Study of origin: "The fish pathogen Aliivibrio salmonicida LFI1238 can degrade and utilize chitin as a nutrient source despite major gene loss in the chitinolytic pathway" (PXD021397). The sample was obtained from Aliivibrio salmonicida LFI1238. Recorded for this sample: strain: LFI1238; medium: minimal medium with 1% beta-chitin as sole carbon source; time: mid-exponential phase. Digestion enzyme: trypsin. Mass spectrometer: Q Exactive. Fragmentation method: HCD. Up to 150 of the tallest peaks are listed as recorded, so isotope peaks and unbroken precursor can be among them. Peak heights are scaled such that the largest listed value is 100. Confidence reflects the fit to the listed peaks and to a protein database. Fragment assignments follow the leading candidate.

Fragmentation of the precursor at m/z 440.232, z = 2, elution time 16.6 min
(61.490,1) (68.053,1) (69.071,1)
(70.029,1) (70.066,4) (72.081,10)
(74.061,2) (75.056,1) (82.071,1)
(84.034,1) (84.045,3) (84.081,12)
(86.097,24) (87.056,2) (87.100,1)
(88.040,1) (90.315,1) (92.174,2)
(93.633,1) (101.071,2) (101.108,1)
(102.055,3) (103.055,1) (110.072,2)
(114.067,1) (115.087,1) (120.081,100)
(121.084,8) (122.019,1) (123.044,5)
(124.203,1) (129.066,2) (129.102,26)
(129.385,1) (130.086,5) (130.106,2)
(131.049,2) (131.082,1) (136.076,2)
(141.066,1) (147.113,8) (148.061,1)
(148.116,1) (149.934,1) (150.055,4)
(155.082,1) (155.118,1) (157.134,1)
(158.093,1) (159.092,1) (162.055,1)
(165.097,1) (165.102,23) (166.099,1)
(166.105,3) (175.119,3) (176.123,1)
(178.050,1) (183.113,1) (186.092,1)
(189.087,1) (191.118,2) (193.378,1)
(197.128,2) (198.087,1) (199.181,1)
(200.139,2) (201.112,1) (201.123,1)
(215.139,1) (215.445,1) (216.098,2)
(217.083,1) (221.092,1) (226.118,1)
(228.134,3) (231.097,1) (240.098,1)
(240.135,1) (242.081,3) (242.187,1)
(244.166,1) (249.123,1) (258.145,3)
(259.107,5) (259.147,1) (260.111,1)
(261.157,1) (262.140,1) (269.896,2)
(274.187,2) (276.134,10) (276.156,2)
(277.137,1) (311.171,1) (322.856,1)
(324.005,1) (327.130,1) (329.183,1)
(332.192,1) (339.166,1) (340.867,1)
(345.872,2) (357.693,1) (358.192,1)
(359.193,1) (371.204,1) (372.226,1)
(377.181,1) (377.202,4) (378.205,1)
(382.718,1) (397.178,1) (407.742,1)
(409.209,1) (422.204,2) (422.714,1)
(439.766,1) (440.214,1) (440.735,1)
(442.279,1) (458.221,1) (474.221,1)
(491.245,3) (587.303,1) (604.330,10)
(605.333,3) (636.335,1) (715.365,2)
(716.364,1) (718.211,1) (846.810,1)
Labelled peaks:
* 147.113 = y1
* 276.156 = y2
* 377.202 = y3
* 491.245 = y4
* 604.330 = y5
* 276.134 = b2
* 129.102 = y1-H2O
* 130.086 = y1-NH3
* 258.145 = y2-H2O
* 359.193 = y3-H2O
* 474.221 = y4-NH3
* 587.303 = y5-NH3
* 715.365 = y6-NH3
* 357.693 = y6-H2O++
* 259.107 = b2-NH3
* 371.204 = b3-H2O
* 198.087 = int NT-H2O
* 200.139 = int LN-CO
* 216.098 = int NT
* 228.134 = int LN
* 231.097 = int TE
* 311.171 = int LNT-H2O
* 329.183 = int LNT
* 458.221 = int LNTE
* 74.061 = imm(T)
* 84.045 = imm(E-H2O)
* 84.081 = imm(K-NH3)
* 86.097 = imm(L/I)
* 87.056 = imm(N)
* 101.071 = imm(Q)
* 101.108 = imm(K)
* 102.055 = imm(E)
* 120.081 = imm(F)
* 87.100 = imm(L/I) M+1
* 121.084 = imm(F) M+1
* 130.106 = y1-H2O M+1
* 148.116 = y1 M+1
* 259.147 = y2-H2O M+1
* 260.111 = b2-NH3 M+1
* 277.137 = b2 M+1
* 358.192 = y6-H2O++ M+1
* 378.205 = y3 M+1
* 605.333 = y5 M+1
* 716.364 = y6-NH3 M+1
Proposed peptides:
#1 FQLNTEK 0.99
Modified residues: none; Monoisotopic mass: 878.4498 Da; Explained intensity: 70%; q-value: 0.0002; Protein match: Lipoprotein (VSAL_I0919, B6EI93); Organism: Aliivibrio salmonicida; Observed mass: 878.449 Da; Order not shown by the fragments: F1-Q2